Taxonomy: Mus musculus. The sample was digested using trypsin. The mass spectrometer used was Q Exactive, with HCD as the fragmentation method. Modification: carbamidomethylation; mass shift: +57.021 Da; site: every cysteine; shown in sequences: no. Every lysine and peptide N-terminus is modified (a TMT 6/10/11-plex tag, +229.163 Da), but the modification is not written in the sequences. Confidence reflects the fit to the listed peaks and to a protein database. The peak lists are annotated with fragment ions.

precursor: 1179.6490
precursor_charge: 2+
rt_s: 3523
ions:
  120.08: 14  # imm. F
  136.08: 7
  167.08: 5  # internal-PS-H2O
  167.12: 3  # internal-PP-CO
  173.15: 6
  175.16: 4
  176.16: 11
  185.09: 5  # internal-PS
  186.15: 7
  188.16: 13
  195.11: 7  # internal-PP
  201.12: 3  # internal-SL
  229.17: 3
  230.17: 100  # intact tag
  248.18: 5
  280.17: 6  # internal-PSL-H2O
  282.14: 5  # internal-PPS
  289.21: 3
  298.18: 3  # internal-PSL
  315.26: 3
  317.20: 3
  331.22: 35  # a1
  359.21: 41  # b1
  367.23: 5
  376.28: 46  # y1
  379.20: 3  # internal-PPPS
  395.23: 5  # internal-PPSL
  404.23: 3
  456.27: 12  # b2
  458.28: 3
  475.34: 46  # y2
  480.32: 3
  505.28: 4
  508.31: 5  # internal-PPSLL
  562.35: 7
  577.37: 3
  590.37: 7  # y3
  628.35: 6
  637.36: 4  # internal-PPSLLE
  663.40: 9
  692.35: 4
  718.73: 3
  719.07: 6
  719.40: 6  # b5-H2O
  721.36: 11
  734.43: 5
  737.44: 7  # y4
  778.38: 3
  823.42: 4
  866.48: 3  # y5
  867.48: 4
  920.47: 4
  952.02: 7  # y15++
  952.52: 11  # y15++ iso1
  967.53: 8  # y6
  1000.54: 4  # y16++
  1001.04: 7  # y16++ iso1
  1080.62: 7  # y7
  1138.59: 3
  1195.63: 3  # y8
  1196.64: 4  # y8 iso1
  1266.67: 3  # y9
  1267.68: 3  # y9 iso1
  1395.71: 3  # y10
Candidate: EPPPSLLEADLTEFDVK, probability 0.99
Mods: only the fixed ones
Calculated mass: 2357.2772 Da
Matched intensity: 73%
Bonds covered: 12 of 16
Protein's organism: Mus musculus
Measured neutral mass: 2357.283 Da